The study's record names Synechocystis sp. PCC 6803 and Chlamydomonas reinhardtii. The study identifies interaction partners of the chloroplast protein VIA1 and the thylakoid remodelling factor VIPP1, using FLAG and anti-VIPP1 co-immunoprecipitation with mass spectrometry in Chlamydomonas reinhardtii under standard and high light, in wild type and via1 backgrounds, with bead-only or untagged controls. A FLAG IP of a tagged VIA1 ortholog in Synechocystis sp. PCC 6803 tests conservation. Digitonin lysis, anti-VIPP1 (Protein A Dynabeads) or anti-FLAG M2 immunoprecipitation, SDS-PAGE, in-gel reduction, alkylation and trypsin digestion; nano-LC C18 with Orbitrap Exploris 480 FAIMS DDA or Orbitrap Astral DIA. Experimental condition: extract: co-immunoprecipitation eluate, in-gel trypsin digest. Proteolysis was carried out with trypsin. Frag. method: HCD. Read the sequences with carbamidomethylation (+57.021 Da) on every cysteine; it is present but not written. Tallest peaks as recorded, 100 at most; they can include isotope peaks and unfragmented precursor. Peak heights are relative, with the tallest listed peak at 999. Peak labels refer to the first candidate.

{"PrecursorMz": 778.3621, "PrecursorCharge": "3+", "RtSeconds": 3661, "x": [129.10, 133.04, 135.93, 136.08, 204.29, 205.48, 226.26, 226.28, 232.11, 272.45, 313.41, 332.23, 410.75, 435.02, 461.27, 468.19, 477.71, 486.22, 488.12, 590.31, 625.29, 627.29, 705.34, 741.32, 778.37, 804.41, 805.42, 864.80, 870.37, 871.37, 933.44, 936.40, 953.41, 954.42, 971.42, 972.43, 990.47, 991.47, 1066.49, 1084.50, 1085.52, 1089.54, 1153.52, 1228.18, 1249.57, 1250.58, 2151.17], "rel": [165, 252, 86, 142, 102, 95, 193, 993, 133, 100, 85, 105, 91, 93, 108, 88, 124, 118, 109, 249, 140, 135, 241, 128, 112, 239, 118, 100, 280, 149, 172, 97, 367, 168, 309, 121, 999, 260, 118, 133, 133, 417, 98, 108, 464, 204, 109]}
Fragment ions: 332.23 y3; 461.27 y4; 590.31 y5; 705.34 y6; 804.41 y7; 933.44 y8; 990.47 y9; 1089.54 y10; 1249.57 y11; 625.29 y11++; 627.29 b6; 870.37 b8; 971.42 b9; 486.22 b9++; 1084.50 b10; 129.10 y1-H2O; 953.41 b9-H2O; 1066.49 b10-H2O; 133.04 immonium C(cam); 805.42 y7 13C; 871.37 b8 13C; 954.42 b9-H2O 13C; 972.43 b9 13C; 991.47 y9 13C
Best hit: GFHGDLNETICVGEVDEEGKK
Match confidence: confident
Close rivals: none
PTMs: only the fixed ones
Calculated monoisotopic mass: 2332.0641 Da
Precursor error: +0.1 ppm
Intensity explained: 62%
Bond coverage: 12 of 20
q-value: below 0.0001
Protein: Methionine aminopeptidase (CHLRE_06g279750v5, A8J1Z0)
Protein positions: 222-242
Stretches of unproven order: G1-L6, N7-E8, G19-K21